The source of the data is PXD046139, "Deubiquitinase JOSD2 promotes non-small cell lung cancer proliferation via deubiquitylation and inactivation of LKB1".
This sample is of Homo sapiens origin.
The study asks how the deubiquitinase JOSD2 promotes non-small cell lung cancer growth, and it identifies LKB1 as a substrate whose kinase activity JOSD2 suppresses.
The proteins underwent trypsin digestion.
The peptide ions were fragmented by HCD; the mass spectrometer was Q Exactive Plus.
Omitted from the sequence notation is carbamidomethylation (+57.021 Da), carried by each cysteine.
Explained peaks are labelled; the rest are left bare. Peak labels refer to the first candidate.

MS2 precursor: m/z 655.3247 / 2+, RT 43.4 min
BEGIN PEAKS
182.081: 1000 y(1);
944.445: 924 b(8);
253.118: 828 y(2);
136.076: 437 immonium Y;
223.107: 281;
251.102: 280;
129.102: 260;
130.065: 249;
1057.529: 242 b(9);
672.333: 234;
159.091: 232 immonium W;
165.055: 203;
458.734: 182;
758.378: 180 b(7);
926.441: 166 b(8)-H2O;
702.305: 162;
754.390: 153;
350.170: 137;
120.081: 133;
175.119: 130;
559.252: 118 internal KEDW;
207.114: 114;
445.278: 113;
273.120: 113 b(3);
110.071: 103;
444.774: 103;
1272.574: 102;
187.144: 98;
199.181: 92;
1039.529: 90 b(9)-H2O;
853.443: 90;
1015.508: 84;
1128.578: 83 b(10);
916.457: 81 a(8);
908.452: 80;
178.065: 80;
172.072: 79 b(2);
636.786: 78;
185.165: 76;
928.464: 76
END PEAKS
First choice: GNTLKEDWIAY 99%
Formula: C60H88N14O19
Calculated monoisotopic mass: 1308.6350 Da
Error: -0.1 ppm
Share of listed intensity explained: 55%
Protein: Mitogen-activated protein kinase kinase kinase kinase 4 (MAP4K4, O95819)
Location: 122-132
Precursor neutral mass: 1308.635 Da
Residues the ladder does not order: G1-N2, L4-D7